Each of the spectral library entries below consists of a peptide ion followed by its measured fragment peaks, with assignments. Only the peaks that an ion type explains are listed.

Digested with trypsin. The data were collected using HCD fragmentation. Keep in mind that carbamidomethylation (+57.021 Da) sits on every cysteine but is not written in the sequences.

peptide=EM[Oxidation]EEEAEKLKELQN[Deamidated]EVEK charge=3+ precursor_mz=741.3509
101.072	3	immonium Q
102.056	20	a1
129.103	100	y1-H2O
130.087	30	y1-NH3
147.113	47	y1
201.088	11	internal EA
213.087	32	b2-CH4SO
231.099	5	internal EE-CO
241.082	18	internal EE-H2O
242.151	4	internal LQ
245.077	4	internal N[Deamidated]E
258.146	38	y2-H2O
259.075	100	b2-H2O
259.093	30	internal EE
276.154	21	y2
277.086	26	b2
342.129	5	b3-CH4SO
375.224	28	y3
388.116	31	b3-H2O
406.129	11	b3
486.257	12	y4-H2O
504.268	46	y4
517.159	12	b4-H2O
559.293	5	y9²⁺
615.834	5	y10²⁺
619.295	60	y5
646.203	11	b5-H2O
679.880	5	y11²⁺
680.382	6	y11²⁺ isotope
729.343	14	y6-H2O
730.323	21	y6-NH3
735.682	12	precursor-NH3³⁺
747.354	12	y6
779.921	17	y13²⁺
835.434	11	y14-H2O²⁺
844.441	13	y14²⁺
860.438	41	y7
899.958	6	y15-H2O²⁺
908.960	11	y15²⁺
964.478	6	y16-H2O²⁺
964.977	12	y16-NH3²⁺
971.466	6	y8-H2O
973.489	26	y16²⁺
989.482	43	y8
1087.459	5	b9-H2O
1117.574	26	y9
1212.643	4	y10-H2O
1230.657	13	y10
How sure: 99%